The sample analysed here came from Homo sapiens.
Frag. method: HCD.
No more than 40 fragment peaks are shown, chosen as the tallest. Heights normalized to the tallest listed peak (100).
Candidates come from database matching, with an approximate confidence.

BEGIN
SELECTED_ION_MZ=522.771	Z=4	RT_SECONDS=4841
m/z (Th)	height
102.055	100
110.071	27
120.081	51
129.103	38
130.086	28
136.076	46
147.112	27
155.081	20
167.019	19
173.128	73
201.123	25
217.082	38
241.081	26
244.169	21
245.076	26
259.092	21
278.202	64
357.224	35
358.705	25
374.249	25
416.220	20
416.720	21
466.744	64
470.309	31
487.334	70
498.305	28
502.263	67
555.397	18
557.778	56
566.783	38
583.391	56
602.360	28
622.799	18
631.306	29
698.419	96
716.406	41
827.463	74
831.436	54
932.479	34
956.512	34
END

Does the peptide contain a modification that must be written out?
No.

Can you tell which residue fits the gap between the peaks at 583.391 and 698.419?
Delta = 115.028; match: aspartate (D) (residue mass 115.027).

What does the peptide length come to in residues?
The peptide is 18 residues long.

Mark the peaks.
102.06: immonium E, 129.10: y1-H2O, 130.09: y1-NH3, 147.11: y1, 173.13: a2, 201.12: b2, 217.08: int. TD, 241.08: int. EE-H2O, 244.17: y4++, 245.08: int. DE, 259.09: int. EE, 357.22: b3, 358.71: y6++, 374.25: y3, 416.22: y7++, 416.72: y7++ iso1, 466.74: y8++, 470.31: b4, 487.33: y4, 498.31: int. RLLD, 502.26: y9++, 555.40: a5, 557.78: y10-H2O++, 566.78: y10++, 583.39: b5, 602.36: y5, 622.80: y11-NH3++, 631.31: y11++, 698.42: b6, 716.41: y6, 827.46: b7, 831.44: y7, 932.48: y8, 956.51: b8

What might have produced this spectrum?
* SLRLLDEEEATDNDLRAK (high)

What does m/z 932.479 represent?
The identity of the m/z 932.479 peak is y8: the last 8 residues (TDNDLRAK), charge 1+.